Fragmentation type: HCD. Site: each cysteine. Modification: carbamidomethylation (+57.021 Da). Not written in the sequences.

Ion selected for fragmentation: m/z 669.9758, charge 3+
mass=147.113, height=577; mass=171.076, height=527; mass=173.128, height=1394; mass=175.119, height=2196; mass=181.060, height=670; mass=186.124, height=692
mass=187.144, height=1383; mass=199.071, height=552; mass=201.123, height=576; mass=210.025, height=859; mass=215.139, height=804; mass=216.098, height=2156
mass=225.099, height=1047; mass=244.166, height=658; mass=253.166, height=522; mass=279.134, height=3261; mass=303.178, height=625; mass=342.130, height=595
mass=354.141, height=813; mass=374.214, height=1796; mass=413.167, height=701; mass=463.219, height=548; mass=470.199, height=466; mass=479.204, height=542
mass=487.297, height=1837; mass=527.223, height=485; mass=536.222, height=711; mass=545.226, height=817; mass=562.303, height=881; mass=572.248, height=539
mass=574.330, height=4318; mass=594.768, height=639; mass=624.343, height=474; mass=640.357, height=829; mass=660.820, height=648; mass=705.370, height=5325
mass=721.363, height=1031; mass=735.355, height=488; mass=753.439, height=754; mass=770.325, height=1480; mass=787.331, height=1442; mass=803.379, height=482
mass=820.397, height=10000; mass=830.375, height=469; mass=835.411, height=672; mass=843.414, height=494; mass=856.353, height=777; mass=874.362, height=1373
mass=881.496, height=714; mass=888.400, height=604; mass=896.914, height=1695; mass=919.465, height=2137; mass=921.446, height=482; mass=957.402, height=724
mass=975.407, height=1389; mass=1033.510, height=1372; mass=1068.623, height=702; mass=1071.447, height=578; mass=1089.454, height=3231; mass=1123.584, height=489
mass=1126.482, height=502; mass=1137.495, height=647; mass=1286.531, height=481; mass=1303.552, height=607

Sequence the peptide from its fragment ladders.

The precursor ion (m/z 669.9758, charge 3+) has a neutral mass of 2006.906 Da.

With water plus a proton (19.018) as the starting point, the y ladder from the C-terminus reads:
y1 175.119: +156.101 = R
y2 303.178: +128.059 = Q
y3 374.214: +71.036 = A
y4 487.297: +113.083 = L/I
y5 574.330: +87.033 = S
y6 705.370: +131.040 = M
y7 820.397: +115.027 = D
y8 919.465: +99.068 = V
y9 1033.510: +114.045 = N
Intact peptide (MH+) less the final y ion: 974.40 = a gap (residues unknown)

b series, read from the N-terminus, starting from a proton (1.007):
b2 216.098: +215.091 = a mass that would fit N + T, or Q + S
b ion 787.331: +571.233 = a gap (residues unknown)
b ion 874.362: +87.031 = S
b ion 975.407: +101.045 = T
b ion 1089.454: +114.047 = N
b ion 1303.552: +214.098 = a mass that would fit D + V

These singly charged ions give only part of the sequence: [gap 215.091][gap 571.233]STNVDMSLAQR. Any L could be I.

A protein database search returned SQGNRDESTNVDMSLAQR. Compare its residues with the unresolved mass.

Gap 215.091 -> SQ (215.091)
Gap 571.233 -> GNRDE (571.235)
Whole peptide: calculated 2006.908 Da, measured 2006.906.

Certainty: confident, 99%
Labelled peaks:
  173.13 internal-SL-CO
  175.12 y1
  199.07 b2-NH3
  201.12 internal-SL
  216.10 b2
  303.18 y2
  374.21 y3
  479.20 b9-H2O²⁺
  487.30 y4
  536.22 b10-H2O²⁺
  545.23 b10²⁺
  574.33 y5
  594.77 b11²⁺
  705.37 y6
  787.33 b7
  820.40 y7
  856.35 b8-H2O
  874.36 b8
  888.40 y16-NH3²⁺
  896.91 y16²⁺
  919.47 y8
  957.40 b9-H2O
  975.41 b9
  1033.51 y9
  1071.45 b10-H2O
  1089.45 b10
  1286.53 b12-NH3
  1303.55 b12